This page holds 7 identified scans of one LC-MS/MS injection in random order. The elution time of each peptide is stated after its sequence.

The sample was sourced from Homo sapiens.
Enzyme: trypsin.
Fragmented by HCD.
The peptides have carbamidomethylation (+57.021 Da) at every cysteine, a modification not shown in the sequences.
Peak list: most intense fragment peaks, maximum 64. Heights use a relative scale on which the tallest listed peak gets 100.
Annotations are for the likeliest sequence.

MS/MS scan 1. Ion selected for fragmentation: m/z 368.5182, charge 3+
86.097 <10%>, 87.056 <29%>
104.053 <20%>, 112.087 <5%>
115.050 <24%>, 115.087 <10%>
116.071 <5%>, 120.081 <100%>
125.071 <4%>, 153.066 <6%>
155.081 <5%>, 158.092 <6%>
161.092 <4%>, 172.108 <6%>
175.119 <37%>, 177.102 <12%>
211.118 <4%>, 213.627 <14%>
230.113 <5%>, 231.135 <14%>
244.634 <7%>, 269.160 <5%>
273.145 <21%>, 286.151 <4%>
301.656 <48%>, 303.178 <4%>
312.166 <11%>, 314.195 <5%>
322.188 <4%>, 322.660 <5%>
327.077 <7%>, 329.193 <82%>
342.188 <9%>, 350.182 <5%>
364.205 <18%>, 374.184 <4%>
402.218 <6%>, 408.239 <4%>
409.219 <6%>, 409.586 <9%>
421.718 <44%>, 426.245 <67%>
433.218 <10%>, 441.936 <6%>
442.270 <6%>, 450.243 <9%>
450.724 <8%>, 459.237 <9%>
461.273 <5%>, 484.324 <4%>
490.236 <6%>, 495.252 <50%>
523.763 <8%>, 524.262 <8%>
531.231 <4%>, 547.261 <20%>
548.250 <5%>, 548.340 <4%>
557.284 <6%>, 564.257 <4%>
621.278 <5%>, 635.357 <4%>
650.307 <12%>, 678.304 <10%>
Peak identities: 87.056 [a2] | 104.053 [imm(M)] | 112.087 [imm(R-NH3)] | 115.050 [b2] | 120.081 [imm(F)] | 155.081 [internal-PG] | 158.092 [y1-NH3] | 175.119 [y1] | 213.627 [y4++] | 286.151 [internal-DR[Methyl]] | 312.166 [y3-NH3] | 329.193 [y3] | 364.205 [y6++] | 409.219 [y4-NH3] | 421.718 [y7++] | 426.245 [y4] | 433.218 [internal-FDR[Methyl]] | 490.236 [internal-GFDR[Methyl]] | 495.252 [y8++] | 523.763 [y9++] | 524.262 [y9++ iso1] | 547.261 [b5] | 557.284 [y5] | 564.257 [internal-FDR[Methyl]M] | 650.307 [a6] | 678.304 [b6]
Match: GGFDR[Methyl]MPPGR
Reliability: 0.99
RT (min): 19.4

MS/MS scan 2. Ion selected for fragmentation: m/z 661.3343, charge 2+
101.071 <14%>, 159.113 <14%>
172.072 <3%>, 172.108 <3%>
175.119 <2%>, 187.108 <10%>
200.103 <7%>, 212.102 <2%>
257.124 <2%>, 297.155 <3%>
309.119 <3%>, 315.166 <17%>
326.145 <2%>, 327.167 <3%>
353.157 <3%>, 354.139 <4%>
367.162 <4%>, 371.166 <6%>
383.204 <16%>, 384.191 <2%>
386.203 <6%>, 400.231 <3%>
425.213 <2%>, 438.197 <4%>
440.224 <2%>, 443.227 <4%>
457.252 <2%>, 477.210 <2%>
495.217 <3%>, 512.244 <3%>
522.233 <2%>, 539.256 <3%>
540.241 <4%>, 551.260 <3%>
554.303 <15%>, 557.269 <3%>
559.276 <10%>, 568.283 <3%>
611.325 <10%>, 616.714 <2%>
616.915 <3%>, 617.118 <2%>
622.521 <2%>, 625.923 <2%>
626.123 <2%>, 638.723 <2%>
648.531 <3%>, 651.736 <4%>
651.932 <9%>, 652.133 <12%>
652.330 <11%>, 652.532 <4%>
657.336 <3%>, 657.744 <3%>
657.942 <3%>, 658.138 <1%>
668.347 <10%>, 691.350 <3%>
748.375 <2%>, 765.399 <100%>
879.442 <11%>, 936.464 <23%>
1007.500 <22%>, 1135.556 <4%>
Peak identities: 101.071 [imm(Q)] | 159.113 [a2] | 172.072 [internal-GN] | 172.108 [y1-NH3] | 187.108 [b2] | 200.103 [internal-QA] | 212.102 [internal-NP] | 257.124 [internal-QAG] | 297.155 [b3-H2O] | 315.166 [b3] | 326.145 [internal-GNPG] | 371.166 [internal-QAGN] | 383.204 [y9++] | 386.203 [b4] | 400.231 [y4] | 425.213 [b5-H2O] | 440.224 [y10++] | 443.227 [b5] | 457.252 [y5] | 539.256 [b6-H2O] | 540.241 [b6-NH3] | 554.303 [y6] | 557.269 [b6] | 568.283 [y13++] | 611.325 [y7] | 652.330 [prec-H2O++] | 668.347 [y8] | 748.375 [y9-NH3] | 765.399 [y9] | 879.442 [y10] | 936.464 [y11] | 1007.500 [y12] | 1135.556 [y13]
Match: SVQAGNPGGPGPGGR[Methyl]
Reliability: 0.99
RT (min): 12.3

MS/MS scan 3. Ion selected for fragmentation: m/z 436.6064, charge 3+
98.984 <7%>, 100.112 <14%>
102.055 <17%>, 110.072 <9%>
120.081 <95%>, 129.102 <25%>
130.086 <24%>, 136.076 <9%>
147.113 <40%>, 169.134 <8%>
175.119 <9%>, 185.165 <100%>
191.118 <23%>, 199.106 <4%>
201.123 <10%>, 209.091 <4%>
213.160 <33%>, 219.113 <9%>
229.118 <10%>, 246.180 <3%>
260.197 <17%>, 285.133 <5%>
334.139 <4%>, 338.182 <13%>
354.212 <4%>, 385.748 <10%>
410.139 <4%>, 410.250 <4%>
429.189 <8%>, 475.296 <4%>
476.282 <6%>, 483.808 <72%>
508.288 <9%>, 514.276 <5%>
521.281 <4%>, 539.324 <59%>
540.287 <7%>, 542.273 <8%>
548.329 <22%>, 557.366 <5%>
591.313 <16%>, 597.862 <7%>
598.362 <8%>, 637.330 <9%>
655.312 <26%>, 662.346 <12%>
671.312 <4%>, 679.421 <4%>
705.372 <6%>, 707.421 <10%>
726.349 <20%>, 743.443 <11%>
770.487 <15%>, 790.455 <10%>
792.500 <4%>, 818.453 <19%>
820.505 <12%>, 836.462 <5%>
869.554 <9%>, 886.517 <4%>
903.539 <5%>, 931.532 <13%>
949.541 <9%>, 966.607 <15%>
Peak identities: 102.055 [imm(E)] | 129.102 [y1-H2O] | 130.086 [y1-NH3] | 147.113 [y1] | 185.165 [a2] | 201.123 [internal-SI] | 213.160 [b2] | 229.118 [internal-VE] | 260.197 [y2] | 385.748 [y7++] | 410.250 [internal-PVGR] | 475.296 [y9-NH3++] | 483.808 [y9++] | 539.324 [y10-H2O++] | 548.329 [y10++] | 557.366 [y5] | 597.862 [y11++] | 598.362 [y11++ iso1] | 770.487 [y7] | 869.554 [y8] | 966.607 [y9]
Match: LVEPVGRPSILK
Reliability: 0.99
Likely also present: FADFM[Oxidation]VK, 2+, precursor 437.21. Ions: 219.113 [b2] | 246.180 [y2] | 334.139 [b3] | 540.287 [y4] | 655.312 [y5] | 726.349 [y6]
RT (min): 34.7

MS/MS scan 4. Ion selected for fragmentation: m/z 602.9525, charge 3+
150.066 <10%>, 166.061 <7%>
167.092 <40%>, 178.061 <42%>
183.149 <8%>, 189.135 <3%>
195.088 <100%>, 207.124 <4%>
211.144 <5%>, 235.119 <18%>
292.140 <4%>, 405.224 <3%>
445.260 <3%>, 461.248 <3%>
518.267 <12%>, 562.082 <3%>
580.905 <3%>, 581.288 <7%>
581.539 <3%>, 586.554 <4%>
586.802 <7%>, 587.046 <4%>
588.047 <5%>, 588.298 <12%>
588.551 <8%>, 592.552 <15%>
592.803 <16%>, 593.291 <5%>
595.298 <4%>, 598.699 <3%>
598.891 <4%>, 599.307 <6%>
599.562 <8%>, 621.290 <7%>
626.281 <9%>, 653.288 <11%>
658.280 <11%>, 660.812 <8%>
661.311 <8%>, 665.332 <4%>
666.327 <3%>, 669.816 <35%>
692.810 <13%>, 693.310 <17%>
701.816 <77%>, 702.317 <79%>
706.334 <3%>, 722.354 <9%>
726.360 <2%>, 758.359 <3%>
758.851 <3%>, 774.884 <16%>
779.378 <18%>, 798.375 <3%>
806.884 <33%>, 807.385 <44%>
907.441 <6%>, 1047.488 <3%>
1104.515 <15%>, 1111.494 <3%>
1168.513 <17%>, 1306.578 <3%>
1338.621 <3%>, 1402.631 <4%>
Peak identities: 167.092 [a2] | 183.149 [internal-PI-CO] | 189.135 [y1] | 195.088 [b2] | 207.124 [internal-HP-CO] | 211.144 [internal-PI] | 235.119 [internal-HP] | 292.140 [b3] | 405.224 [b4] | 461.248 [y4] | 518.267 [y5] | 621.290 [y13-CH4SO++] | 653.288 [y13++] | 665.332 [y6] | 669.816 [y14-CH4SO++] | 692.810 [y14-H2O++] | 693.310 [b15-H2O++] | 701.816 [y14++] | 702.317 [b15++] | 722.354 [y7] | 726.360 [y15-CH4SO++] | 758.359 [y15++] | 774.884 [y16-CH4SO++] | 779.378 [y8] | 798.375 [y16-NH3++] | 806.884 [y16++] | 807.385 [y16++ iso1] | 907.441 [y9] | 1047.488 [y11-CH4SO] | 1104.515 [y12-CH4SO] | 1111.494 [y11] | 1168.513 [y12] | 1338.621 [y14-CH4SO] | 1402.631 [y14]
Match: GHPIPHGGM[Oxidation]QGGFGGQSR[Methyl]
Reliability: 0.99
RT (min): 12.5

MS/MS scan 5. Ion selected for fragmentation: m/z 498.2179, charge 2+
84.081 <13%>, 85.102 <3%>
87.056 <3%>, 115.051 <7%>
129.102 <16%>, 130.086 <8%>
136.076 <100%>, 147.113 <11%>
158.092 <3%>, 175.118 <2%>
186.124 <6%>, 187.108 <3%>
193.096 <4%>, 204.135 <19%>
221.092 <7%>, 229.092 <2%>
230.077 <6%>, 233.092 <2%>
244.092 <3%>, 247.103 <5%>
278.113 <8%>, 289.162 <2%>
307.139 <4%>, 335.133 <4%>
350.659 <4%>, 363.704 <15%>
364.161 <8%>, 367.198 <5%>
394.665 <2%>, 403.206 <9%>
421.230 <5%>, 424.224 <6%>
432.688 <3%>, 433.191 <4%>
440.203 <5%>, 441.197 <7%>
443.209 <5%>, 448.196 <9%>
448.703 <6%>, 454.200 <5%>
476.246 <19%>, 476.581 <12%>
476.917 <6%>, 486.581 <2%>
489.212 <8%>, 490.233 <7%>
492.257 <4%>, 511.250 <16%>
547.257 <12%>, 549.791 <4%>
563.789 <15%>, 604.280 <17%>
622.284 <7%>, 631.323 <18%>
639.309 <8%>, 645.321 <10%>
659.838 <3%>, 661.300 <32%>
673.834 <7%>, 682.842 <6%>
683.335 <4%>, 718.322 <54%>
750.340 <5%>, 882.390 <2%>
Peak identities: 87.056 [a2] | 115.051 [b2] | 136.076 [imm(Y)] | 158.092 [y1-NH3] | 175.118 [y1] | 193.096 [internal-GY-CO] | 221.092 [internal-GY] | 229.092 [internal-GGGG] | 278.113 [b3] | 289.162 [y3] | 307.139 [a4] | 335.133 [b4] | 350.659 [y10-H2O++] | 403.206 [y5] | 432.688 [y11-NH3++] | 433.191 [y11-NH3++ iso1] | 441.197 [y11++] | 489.212 [prec-H2O++] | 490.233 [y6] | 547.257 [y7] | 604.280 [y8] | 661.300 [y9] | 718.322 [y10]
Match: GGYGGGGSGGGGR
Reliability: 0.99
Likely also present: GGDQQSGYGK, 2+, precursor 498.72. Ions: 147.113 [y1] | 204.135 [y2] | 230.077 [b3] | 367.198 [y3] | 511.250 [y5] | 639.309 [y6] | 882.390 [y8]
RT (min): 4.4

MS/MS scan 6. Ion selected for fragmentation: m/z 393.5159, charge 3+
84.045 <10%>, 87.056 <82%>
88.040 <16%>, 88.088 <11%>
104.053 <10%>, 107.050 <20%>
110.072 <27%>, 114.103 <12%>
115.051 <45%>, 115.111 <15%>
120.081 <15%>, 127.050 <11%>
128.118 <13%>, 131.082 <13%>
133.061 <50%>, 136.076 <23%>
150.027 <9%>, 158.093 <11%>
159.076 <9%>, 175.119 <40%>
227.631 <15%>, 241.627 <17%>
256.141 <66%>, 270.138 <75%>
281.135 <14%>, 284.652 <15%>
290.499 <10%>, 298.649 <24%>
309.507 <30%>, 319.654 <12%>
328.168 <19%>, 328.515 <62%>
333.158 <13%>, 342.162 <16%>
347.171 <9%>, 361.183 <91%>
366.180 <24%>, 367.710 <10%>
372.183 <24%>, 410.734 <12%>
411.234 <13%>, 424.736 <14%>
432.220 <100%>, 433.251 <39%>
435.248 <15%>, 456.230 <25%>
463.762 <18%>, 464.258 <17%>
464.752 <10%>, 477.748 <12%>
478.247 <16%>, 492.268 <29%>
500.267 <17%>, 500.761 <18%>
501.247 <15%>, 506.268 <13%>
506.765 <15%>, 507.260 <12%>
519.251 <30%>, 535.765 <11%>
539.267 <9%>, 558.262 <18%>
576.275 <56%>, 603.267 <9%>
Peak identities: 84.045 [imm(E-H2O)] | 87.056 [a2] | 104.053 [imm(M)] | 115.051 [b2] | 158.093 [y1-NH3] | 175.119 [y1] | 361.183 [y3] | 372.183 [prec-CH4SO+++] | 432.220 [y4] | 456.230 [b6] | 501.247 [y5-H2O] | 519.251 [y5] | 539.267 [b7-CH4SO] | 558.262 [y6-H2O] | 576.275 [y6] | 603.267 [b7]
Match: GGGR[Methyl]GGM[Oxidation]GSAGER
Reliability: 0.99
RT (min): 8.6

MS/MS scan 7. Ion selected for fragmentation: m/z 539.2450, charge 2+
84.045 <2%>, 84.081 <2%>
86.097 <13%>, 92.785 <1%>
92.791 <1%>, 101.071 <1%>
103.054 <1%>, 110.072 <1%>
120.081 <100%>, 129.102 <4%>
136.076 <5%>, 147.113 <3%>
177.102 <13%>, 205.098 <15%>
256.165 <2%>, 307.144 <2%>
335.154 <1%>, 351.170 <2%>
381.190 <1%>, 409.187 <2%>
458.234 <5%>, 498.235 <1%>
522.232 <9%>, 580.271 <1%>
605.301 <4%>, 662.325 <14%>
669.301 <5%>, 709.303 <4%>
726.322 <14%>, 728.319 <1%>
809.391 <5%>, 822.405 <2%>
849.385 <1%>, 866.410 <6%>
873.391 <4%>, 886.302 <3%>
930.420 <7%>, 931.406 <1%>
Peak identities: 84.081 [imm(K-NH3)] | 120.081 [imm(F)] | 129.102 [y1-H2O] | 147.113 [y1] | 177.102 [a2] | 205.098 [b2] | 335.154 [y6++] | 351.170 [y3] | 381.190 [a4] | 409.187 [b4] | 458.234 [y5-CH4SO] | 522.232 [y5] | 605.301 [y6-CH4SO] | 662.325 [y7-CH4SO] | 669.301 [y6] | 709.303 [b7-H2O] | 726.322 [y7] | 809.391 [y8-CH4SO] | 866.410 [y9-CH4SO] | 873.391 [y8] | 930.420 [y9]
Match: FGFGFGNGM[Oxidation]K
Reliability: 0.99
RT (min): 46.4